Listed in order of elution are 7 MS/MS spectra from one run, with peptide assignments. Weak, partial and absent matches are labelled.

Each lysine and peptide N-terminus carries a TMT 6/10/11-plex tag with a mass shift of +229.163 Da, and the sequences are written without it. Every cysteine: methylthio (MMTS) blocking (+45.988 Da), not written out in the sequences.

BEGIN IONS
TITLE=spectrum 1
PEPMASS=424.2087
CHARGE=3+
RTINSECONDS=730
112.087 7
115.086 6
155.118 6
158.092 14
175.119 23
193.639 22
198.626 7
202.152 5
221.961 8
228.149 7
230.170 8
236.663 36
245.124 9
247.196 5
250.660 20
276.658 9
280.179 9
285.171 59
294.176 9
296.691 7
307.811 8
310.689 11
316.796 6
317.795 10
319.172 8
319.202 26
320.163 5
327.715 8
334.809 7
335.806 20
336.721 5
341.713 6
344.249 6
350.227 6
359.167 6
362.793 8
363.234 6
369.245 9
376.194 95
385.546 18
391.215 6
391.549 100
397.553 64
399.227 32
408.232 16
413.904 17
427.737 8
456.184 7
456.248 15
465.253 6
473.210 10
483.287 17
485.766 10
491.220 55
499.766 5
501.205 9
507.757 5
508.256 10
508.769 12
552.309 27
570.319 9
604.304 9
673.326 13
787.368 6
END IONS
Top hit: RNS[+79.9663]LDGGSR (99%)
Precursor error: +1.0 ppm; Explained intensity: 54%; Neutral mass: 1269.604 Da
Labelled peaks:
391.549	precursor-H3PO4 3+
376.194	y(4)
285.171	b(3)-H3PO4 2+
491.220	y(5)
399.227	b(5)-H3PO4 2+
175.119	y(1)
193.639	b(1) 2+
250.660	b(2) 2+
483.287	b(2)-NH3
456.248	b(7)-H3PO4 2+
158.092	y(1)-NH3
673.326	y(7)-H3PO4
473.210	y(5)-H2O
604.304	y(6)
245.124	y(2)-NH3
427.737	b(6)-H3PO4 2+
230.170	whole tag
319.172	y(3)
112.087	imm(R-NH3)
341.713	b(4)-H3PO4 2+
359.167	y(4)-NH3
787.368	y(8)-H3PO4
499.766	b(8)-H3PO4 2+

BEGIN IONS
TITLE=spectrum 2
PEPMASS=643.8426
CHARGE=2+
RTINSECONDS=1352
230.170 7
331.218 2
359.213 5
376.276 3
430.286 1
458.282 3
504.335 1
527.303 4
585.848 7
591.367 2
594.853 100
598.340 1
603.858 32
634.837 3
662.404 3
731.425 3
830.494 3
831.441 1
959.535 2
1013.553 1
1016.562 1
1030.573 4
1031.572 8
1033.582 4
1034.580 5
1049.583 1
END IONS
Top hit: EVS[+79.9663]ASQK (99%)
Precursor error: +1.7 ppm; Explained intensity: 68%; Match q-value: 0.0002; Neutral mass: 1285.671 Da
Labelled peaks:
594.853	precursor-H3PO4 2+
230.170	whole tag
359.213	b(1)
527.303	b(3)-H3PO4
731.425	y(5)-H3PO4
662.404	y(4)
634.837	precursor-H2O 2+
830.494	y(6)-H3PO4
376.276	y(1)
458.282	b(2)
591.367	y(3)
331.218	a(1)
598.340	b(4)-H3PO4
504.335	y(2)
430.286	a(2)

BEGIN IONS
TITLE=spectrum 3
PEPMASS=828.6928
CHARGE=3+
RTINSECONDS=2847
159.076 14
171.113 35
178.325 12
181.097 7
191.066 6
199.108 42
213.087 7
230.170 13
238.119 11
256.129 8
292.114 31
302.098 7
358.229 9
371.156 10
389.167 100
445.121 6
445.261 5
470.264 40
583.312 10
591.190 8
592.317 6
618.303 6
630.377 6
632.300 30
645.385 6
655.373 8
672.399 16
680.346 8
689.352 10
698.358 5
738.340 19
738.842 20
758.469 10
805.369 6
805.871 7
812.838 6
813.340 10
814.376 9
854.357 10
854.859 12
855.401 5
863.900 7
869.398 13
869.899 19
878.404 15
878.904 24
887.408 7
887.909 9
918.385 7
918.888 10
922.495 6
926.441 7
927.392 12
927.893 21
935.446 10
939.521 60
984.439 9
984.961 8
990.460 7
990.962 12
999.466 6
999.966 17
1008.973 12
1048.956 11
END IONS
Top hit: QSARPST[+79.9663]PEPDCTQLEPTGD (65%); QSARPS[+79.9663]TPEPDCTQLEPTGD (30%)
The fragments leave the site open.
Neutral mass: 2483.057 Da
Labelled peaks (top candidate):
389.167	y(4)
939.521	b(7)-H3PO4
199.108	int(PT)
470.264	b(7)-H3PO4 2+
171.113	int(PT-CO)
292.114	y(3)
632.300	b(9) 2+
878.904	b(14)-H3PO4 2+ 13C
927.893	b(14) 2+ 13C
738.842	b(11) 2+ 13C
738.340	b(11) 2+
672.399	b(4)
878.404	b(14)-H3PO4 2+
159.076	int(SA)
230.170	whole tag
927.392	b(14) 2+
854.859	b(13)-H2O 2+ 13C
238.119	int(PTG-H2O)
371.156	y(4)-H2O
854.357	b(13)-H2O 2+
583.312	b(9)-H3PO4 2+
813.340	b(12) 2+ 13C
689.352	b(11)-H3PO4 2+
918.888	b(14)-H2O 2+ 13C
814.376	b(13)-H3PO4 2+
358.229	b(1)
591.190	int(PDCTQ)
655.373	b(4)-NH3
256.129	int(PTG)
181.097	int(PT-H2O)
918.385	b(14)-H2O 2+
213.087	int(PD)
191.066	y(2)
999.466	b(16)-H3PO4 2+
812.838	b(12) 2+
445.261	b(2)

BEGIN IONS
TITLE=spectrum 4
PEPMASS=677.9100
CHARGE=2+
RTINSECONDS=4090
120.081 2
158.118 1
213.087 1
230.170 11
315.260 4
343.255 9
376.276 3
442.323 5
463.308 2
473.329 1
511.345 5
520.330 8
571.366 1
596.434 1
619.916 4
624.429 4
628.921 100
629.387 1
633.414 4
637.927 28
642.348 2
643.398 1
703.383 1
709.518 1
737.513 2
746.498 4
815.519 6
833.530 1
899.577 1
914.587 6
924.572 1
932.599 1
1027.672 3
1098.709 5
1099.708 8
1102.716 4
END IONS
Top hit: LVS[+79.9663]LIGSK (99%)
Precursor error: +1.2 ppm; Explained intensity: 71%; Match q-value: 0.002; Neutral mass: 1353.805 Da
Labelled peaks:
628.921	precursor-H3PO4 2+
230.170	whole tag
343.255	b(1)
520.330	y(3)
914.587	y(7)-H3PO4
815.519	y(6)-H3PO4
442.323	b(2)
511.345	b(3)-H3PO4
633.414	y(4)
315.260	a(1)
624.429	b(4)-H3PO4
746.498	y(5)
376.276	y(1)
737.513	b(5)-H3PO4
463.308	y(2)

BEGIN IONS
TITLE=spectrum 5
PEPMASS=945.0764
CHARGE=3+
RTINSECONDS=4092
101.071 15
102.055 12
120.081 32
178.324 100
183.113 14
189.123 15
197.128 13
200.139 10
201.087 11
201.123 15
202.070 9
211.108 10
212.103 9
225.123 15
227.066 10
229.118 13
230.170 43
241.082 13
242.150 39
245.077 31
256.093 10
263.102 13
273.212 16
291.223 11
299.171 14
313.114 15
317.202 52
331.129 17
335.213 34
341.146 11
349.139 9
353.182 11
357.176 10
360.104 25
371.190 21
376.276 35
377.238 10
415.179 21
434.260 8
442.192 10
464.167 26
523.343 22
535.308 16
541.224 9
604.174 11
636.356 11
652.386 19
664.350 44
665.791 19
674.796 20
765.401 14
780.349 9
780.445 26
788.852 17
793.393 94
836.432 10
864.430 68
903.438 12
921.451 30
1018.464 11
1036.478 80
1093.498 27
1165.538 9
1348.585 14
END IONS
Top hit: FGTEEAGDGAS[+79.9663]DLDEDEDLQIQVA (90%)
Precursor error: +0.3 ppm; Explained intensity: 44%; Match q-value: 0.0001; Neutral mass: 2832.207 Da
Labelled peaks:
793.393	b(5)
1036.478	b(8)
864.430	b(6)
664.350	b(4)
230.170	whole tag
120.081	imm(F)
921.451	b(7)
1093.498	b(9)
360.104	int(DED)
535.308	b(3)
101.071	imm(Q)
189.123	y(2)
299.171	y(3)-H2O
765.401	a(5)
1348.585	b(12)-H3PO4
102.055	imm(E)
903.438	b(7)-H2O
636.356	a(4)
1018.464	b(8)-H2O
357.176	int(DLQ)
836.432	a(6)
377.238	b(1)
434.260	b(2)

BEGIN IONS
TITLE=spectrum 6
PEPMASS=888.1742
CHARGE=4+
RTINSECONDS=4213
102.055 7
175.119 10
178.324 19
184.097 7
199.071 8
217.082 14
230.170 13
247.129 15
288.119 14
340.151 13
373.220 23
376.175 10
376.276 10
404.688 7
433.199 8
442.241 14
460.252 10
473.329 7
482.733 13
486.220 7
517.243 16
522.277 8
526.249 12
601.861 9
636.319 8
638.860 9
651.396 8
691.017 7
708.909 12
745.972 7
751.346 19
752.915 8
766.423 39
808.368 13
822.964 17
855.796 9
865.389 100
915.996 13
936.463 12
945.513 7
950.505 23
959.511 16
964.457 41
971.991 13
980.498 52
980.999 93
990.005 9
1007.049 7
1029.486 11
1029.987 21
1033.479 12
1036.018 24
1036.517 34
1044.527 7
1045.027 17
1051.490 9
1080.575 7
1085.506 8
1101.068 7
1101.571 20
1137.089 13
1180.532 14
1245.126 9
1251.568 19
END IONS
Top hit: YENDGGVSEAIQPENDIDRILLSHDS[+79.9663]PTR (70%); YENDGGVSEAIQPENDIDRILLS[+79.9663]HDSPTR (30%)
The fragments leave the site open.
Neutral mass: 3548.668 Da
Labelled peaks (top candidate):
865.389	b(6)
980.999	y(17)-H3PO4 2+ 13C
980.498	y(17)-H3PO4 2+
964.457	b(7)
373.220	y(3)
1029.987	y(17) 2+ 13C
1251.568	b(10)
751.346	b(4)
442.241	y(4)-H3PO4
1180.532	b(9)
288.119	int(SEA)
230.170	whole tag
808.368	b(5)
1033.479	b(8)-H2O
936.463	a(7)
1029.486	y(17) 2+
175.119	y(1)
1051.490	b(8)
638.860	y(11)-H3PO4 2+
522.277	b(2)
752.915	y(13)-H3PO4 2+
636.319	b(3)
1101.068	y(19)-H3PO4 2+
102.055	imm(E)
1044.527	y(18)-H3PO4 2+

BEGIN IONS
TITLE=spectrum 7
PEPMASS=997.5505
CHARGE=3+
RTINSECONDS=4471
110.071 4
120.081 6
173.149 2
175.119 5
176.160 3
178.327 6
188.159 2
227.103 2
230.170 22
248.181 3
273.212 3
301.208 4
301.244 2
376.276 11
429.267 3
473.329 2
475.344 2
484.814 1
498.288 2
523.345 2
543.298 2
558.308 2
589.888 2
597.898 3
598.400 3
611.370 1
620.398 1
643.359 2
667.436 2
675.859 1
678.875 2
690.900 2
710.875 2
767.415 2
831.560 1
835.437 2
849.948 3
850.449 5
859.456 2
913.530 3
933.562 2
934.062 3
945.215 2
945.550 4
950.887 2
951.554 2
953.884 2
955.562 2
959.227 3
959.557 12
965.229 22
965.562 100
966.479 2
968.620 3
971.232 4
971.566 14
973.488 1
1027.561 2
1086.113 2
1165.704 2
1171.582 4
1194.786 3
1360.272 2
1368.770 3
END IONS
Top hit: AQS[+79.9663]LLSTDREASIDILHSIVKR (70%); AQSLLS[+79.9663]TDREASIDILHSIVKR (15%); anything else (15%)
The fragments leave the site open.
Neutral mass: 2989.630 Da
Labelled peaks (top candidate):
230.170	whole tag
175.119	y(1)
850.449	b(14)-H3PO4 2+ 13C
110.071	imm(H)
301.208	b(1)
598.400	y(8) 2+ 13C
934.062	y(14) 2+ 13C
968.620	y(6)
1194.786	y(8)
429.267	b(2)
273.212	a(1)
597.898	y(8) 2+
849.948	b(14)-H3PO4 2+
933.562	y(14) 2+
498.288	b(3)-H3PO4
1027.561	b(8)-H3PO4
611.370	b(4)-H3PO4
484.814	y(6) 2+
831.560	y(5)

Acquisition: The sample was sourced from Mus musculus. Sample conditions: strain: C57BL/6J; material: quadriceps muscle; extract: TiO2 phosphopeptide enrichment (acetyl-lysine flow-through); sex: male; mixed groups: young, aged, aged + Corylin, pooled reference. The peptides result from digestion with trypsin. Spectra from Orbitrap Fusion Lumos.